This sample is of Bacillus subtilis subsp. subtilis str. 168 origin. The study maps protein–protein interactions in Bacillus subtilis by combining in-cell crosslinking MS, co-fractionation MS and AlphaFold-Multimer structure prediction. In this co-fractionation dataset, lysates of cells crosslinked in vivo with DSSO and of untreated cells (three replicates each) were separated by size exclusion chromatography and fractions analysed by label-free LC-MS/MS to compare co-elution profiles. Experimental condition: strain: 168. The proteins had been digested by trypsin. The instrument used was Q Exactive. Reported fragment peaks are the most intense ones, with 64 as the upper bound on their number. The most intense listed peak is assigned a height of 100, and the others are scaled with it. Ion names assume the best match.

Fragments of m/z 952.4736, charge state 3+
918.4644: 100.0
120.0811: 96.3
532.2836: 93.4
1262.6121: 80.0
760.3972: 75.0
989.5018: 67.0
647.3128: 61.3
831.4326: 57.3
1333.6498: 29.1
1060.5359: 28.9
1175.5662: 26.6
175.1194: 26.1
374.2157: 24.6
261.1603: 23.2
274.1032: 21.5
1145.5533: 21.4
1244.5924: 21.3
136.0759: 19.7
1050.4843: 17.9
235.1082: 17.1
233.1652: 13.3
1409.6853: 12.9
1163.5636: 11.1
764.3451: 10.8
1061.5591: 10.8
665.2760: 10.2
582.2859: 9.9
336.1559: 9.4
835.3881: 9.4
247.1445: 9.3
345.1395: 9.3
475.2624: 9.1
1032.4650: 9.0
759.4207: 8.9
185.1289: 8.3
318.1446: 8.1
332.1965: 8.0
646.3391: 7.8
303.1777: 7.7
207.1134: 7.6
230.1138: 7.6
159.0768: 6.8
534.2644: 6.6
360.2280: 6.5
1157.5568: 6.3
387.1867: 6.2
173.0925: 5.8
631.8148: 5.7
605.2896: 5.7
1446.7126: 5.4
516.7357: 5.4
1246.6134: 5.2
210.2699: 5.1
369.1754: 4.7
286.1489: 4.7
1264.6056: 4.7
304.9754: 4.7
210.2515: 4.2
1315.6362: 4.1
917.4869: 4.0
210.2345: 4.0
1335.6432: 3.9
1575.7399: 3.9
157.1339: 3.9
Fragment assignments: immonium F at 120.0811, immonium Y at 136.0759, internal-LA-CO at 157.1339, internal-AS at 159.0768, internal-AT at 173.0925, y1 at 175.1194, internal-LA at 185.1289, a2 at 207.1134, internal-AAS at 230.1138, internal-FL-CO at 233.1652, b2 at 235.1082, internal-VF at 247.1445, internal-FL at 261.1603, internal-ASD at 274.1032, y2-NH3 at 286.1489, y2 at 303.1777, b3-H2O at 318.1446, internal-FLA at 332.1965, b3 at 336.1559, internal-ASDA at 345.1395, internal-IVF at 360.2280, y3 at 374.2157, internal-LASD at 387.1867, y4 at 475.2624, y5 at 532.2836, y6 at 647.3128, b6 at 665.2760, y7 at 760.3972, b7 at 764.3451, y8 at 831.4326, b8 at 835.3881, y9 at 918.4644, y10 at 989.5018, b10-H2O at 1032.4650, b10 at 1050.4843, y11 at 1060.5359, b11-H2O at 1145.5533, y12-H2O at 1157.5568, b11 at 1163.5636, y12 at 1175.5662, b12 at 1262.6121, y14-H2O at 1315.6362, y14 at 1333.6498, b13 at 1409.6853, y15 at 1446.7126
What it could be: {"YATAEEVANTIVFLASDAASAIN(deam)GTAQR": 0.99}
PTMs: deamidation on N23
Molecular formula: C123H195N33O45
Mass error: +0.2 ppm
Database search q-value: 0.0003
Organism: Bacillus subtilis
Neutral mass: 2854.399 Da
Order not shown by the fragments: Y1-A2, A4-E6, N9-T10, A15-S16